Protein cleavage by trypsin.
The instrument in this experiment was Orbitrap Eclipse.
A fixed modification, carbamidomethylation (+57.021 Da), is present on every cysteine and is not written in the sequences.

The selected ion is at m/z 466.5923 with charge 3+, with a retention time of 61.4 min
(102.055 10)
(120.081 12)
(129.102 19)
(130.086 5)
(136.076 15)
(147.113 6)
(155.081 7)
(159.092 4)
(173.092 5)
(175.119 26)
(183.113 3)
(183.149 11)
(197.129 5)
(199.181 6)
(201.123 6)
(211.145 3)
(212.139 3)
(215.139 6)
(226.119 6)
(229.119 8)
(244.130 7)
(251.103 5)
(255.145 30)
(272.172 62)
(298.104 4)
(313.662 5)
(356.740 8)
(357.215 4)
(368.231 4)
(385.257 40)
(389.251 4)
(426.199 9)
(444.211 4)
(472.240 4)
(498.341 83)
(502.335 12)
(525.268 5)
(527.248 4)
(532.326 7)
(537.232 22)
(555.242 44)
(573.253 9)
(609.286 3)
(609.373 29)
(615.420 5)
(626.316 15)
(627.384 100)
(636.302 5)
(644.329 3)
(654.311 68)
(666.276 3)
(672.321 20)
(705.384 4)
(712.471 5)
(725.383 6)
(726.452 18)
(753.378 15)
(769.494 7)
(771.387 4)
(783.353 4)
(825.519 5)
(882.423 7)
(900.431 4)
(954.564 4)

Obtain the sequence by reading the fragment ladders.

A precursor at m/z 466.5923 with charge 3+ means a neutral mass of 1396.755 Da.

The y ladder begins at 19.018 (water plus a proton) and is read from the C-terminus:
y1 175.119: +156.101 = R
y2 272.172: +97.053 = P
y3 385.257: +113.085 = L/I
y4 498.341: +113.084 = L/I
y5 627.384: +129.043 = E
y6 726.452: +99.068 = V
y7 825.519: +99.067 = V
y8 954.564: +129.045 = E
Delta mass, final y ion to intact peptide (MH+): 443.20 = a gap, left open

b ladder, read from the N-terminal end, beginning with a proton (1.007):
b(n) 444.211: +443.204 = a gap, left open
b(n) 573.253: +129.042 = E
b(n) 672.321: +99.068 = V
b(n) 771.387: +99.066 = V
b(n) 900.431: +129.044 = E

So far the sequence reads (443.204 Da)EVVELLPR, with masses in place of the unread parts. I and L are not distinguished.

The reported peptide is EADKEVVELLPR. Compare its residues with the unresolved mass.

- EADK: calculated 443.202, observed 443.204
The peptide's calculated mass is 1396.756 Da.

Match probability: 99%
Fragment ions:
* 175.119 = y1
* 272.172 = y2
* 385.257 = y3
* 498.341 = y4
* 627.384 = y5
* 726.452 = y6
* 825.519 = y7
* 954.564 = y8
* 444.211 = b4
* 573.253 = b5
* 672.321 = b6
* 771.387 = b7
* 900.431 = b8
* 255.145 = y2-NH3
* 368.231 = y3-NH3
* 609.373 = y5-H2O
* 298.104 = b3-H2O
* 426.199 = b4-H2O
* 555.242 = b5-H2O
* 654.311 = b6-H2O
* 753.378 = b7-H2O
* 882.423 = b8-H2O
* 102.055 = a1
* 173.092 = a2
* 644.329 = a6
* 183.149 = int LP-CO
* 201.123 = int EV-CO
* 211.145 = int LP
* 229.119 = int EV
* 244.130 = int DK
* 357.215 = int KEV
* 472.240 = int DKEV